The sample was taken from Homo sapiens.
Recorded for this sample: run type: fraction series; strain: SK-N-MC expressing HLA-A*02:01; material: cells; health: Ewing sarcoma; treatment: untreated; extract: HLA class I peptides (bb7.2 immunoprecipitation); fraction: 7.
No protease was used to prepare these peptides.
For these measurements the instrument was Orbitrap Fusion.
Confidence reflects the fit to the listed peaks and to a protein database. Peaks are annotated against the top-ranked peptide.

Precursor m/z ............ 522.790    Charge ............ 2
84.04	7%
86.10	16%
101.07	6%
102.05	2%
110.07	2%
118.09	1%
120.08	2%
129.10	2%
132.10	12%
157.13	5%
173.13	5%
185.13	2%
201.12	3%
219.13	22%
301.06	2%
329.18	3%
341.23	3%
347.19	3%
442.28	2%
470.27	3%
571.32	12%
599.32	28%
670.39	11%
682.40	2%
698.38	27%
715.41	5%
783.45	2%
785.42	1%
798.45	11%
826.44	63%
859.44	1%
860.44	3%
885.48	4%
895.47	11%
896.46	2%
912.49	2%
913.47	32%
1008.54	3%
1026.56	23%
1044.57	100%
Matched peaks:
- y1 +L, 132.10
- y2 +S, 219.13
- y3 +Q, 347.19
- y7, 860.44
- b2 +AL, 185.13
- b3 +R, 341.23
- b4 +E, 470.27
- b5 +E, 599.32
- b6 +V, 698.38
- b7 +Q, 826.44
- b8 +S, 913.47
- y2-H2O, 201.12
- y3-H2O, 329.18
- b8-H2O, 895.47
- b8-NH3, 896.46
- a2, 157.13
- a4, 442.28
- a5, 571.32
- a6, 670.39
- a7, 798.45
- a8, 885.48
- precursor, 1044.57
- immonium L/I, 86.10
- immonium Q, 101.07
- immonium E, 102.05
Matches:
1. ALREEVQSL: near certain
Modified residues: none
Chemical formula: C44H77N13O16
Intensity explained: 86%
Cleavages seen: 7 of 8
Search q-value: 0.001
Protein: Nuclear mitotic apparatus protein 1 (NUMA1, Q14980)
Organism: Homo sapiens
Measured neutral mass: 1043.565 Da